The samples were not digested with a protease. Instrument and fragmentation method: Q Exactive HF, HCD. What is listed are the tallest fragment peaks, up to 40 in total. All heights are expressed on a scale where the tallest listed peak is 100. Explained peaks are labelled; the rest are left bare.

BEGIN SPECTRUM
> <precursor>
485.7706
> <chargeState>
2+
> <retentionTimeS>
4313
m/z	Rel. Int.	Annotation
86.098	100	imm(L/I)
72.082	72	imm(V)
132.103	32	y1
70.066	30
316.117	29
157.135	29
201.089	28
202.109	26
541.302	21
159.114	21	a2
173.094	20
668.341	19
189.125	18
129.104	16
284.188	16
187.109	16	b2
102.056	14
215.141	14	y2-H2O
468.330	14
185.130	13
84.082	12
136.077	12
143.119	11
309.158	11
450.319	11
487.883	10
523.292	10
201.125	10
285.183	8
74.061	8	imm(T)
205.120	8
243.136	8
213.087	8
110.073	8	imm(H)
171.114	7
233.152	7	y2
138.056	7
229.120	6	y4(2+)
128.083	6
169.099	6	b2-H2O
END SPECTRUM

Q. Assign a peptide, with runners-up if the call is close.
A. {"VSVDISHTL": "99%"}

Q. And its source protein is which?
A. Superkiller complex protein 8 (SKIC8, Q9GZS3), residues 68 to 76.

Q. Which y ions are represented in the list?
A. y1, y2 and y4.